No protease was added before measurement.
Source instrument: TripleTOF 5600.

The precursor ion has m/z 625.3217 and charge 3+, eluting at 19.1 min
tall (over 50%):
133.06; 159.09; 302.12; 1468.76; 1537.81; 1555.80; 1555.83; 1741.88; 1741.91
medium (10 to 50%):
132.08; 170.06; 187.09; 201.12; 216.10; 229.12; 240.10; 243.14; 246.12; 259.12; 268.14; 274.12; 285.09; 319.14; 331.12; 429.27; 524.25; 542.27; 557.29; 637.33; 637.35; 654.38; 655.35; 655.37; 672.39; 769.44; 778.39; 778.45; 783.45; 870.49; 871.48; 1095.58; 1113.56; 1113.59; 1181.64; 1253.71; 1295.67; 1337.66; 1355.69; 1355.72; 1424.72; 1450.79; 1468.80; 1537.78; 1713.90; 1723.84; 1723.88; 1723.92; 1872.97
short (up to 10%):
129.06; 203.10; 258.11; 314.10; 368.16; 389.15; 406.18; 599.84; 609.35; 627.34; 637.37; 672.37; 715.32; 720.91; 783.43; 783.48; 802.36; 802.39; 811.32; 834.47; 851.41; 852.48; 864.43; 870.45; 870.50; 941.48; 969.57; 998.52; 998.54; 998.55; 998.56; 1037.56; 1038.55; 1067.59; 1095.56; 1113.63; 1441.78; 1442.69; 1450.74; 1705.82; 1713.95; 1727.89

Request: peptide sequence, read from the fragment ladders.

Precursor m/z 625.3217, charge 3+, neutral mass 1872.943 Da.

y-ion series, C-terminus onward, starting at 19.018 (water plus a proton):
y1 133.06: +114.04 = N
y2 319.14: +186.08 = W
y3 406.18: +87.04 = S
The whole peptide (MH+) lies 1467.77 above the last y ion, matching a gap, left open

b ladder, read from the N-terminal end, beginning with a proton (1.007):
b2 258.11: +257.10 = a gap that may be A + W, or E + Q (this step gives no order)
b4 542.27: +284.16 = a gap that may be Q + R (this step gives no order)
b5 655.35: +113.08 = L/I
b6 783.45: +128.10 = K
b7 870.49: +87.04 = S
b8 998.54: +128.05 = Q
b9 1113.56: +115.02 = D
b11 1355.69: +242.13 = a gap that may be E + L/I, or K + N (this step gives no order)
b12 1468.76: +113.07 = L/I
b13 1555.80: +87.04 = S
b14 1741.88: +186.08 = W
What is left from the last b ion to MH+ less water: 114.06 = N

From these steps alone: [gap 257.10][gap 284.16]LKSQD[gap 242.13]LSWN. Each L may be isoleucine.

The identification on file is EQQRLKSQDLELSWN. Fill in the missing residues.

EQ weighs 257.101, for the gap of 257.10.
QR weighs 284.160, for the gap of 284.16.
LE weighs 242.127, for the gap of 242.13.
The whole peptide comes to 1872.933 Da, against 1872.943 measured.

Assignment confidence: 99%
What each peak is: 133.06: y1, 1741.88: b14, 159.09: W immonium, 1537.81: b13-H2O, 302.12: y2-NH3, 1468.76: b12, 1555.80: b13, 319.14: y2, 1723.88: b14-H2O, 1713.90: a14, 637.35: b5-H2O, 542.27: b4, 778.39: b13++, 274.12: internal-SW, 871.48: b14++, 655.35: b5, 1337.66: b11-H2O, 201.12: internal-LS, 1355.69: b11, 524.25: b4-H2O, 331.12: internal-SQD, 240.10: b2-H2O, 783.45: b6, 246.12: internal-SW-CO, 243.14: internal-LE, 557.29: b9++, 1113.56: b9, 229.12: internal-DL, 870.49: b7, 216.10: internal-SQ, 1450.74: b12-H2O, 852.48: b7-H2O, 1727.89: y14-NH3, 406.18: y3, 998.54: b8, 1095.56: b9-H2O, 258.11: b2, 368.16: b3-H2O, 389.15: y3-NH3, 864.43: y14-NH3++